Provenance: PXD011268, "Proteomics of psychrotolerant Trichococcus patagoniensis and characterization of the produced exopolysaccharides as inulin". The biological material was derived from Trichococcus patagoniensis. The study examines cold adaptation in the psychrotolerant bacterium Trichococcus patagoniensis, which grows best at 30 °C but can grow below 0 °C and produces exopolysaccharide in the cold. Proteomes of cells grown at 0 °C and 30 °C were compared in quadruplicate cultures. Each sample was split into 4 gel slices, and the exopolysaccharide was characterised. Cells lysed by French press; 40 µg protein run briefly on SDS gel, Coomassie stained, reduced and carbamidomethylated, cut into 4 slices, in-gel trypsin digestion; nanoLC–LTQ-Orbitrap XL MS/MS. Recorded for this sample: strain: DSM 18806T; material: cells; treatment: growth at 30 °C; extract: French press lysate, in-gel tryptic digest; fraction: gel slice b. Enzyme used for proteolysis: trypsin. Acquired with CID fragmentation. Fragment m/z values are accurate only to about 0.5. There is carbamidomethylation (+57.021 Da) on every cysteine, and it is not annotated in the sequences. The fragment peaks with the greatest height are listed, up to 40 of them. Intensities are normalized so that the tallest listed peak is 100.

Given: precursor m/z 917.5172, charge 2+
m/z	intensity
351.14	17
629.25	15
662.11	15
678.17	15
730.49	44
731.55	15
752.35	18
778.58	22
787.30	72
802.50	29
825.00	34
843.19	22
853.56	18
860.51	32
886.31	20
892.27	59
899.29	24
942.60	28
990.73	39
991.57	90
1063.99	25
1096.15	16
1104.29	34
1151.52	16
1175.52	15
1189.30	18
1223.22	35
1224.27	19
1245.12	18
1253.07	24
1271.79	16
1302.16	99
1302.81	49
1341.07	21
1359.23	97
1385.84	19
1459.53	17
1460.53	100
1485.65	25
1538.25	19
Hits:
1. IFLTGPTLVETVDVAMK [0.90]
Modifications: none; Calculated monoisotopic mass: 1832.9958 Da; Mass error: +13.1 ppm; Explained intensity: 51%; Bonds covered: 11 of 16; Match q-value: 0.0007; Protein match: Ribonuclease J (rnj, A0A2T5IRE2); Position in protein: 249-265; Organism: Trichococcus patagoniensis; Precursor neutral mass: 1833.020 Da; Residues whose order the peaks leave open: I1-F2, E10-T11, D13-V14, A15-K17
Fragment annotation: 629.25 -> b6, 662.11 -> y6, 730.49 -> b7 or y14++, 787.30 -> y15++, 843.19 -> b8, 892.27 -> y8, 942.60 -> b9, 991.57 -> y9, 1104.29 -> y10, 1271.79 -> b12, 1302.81 -> y12, 1359.23 -> y13, 1460.53 -> y14, 1485.65 -> b14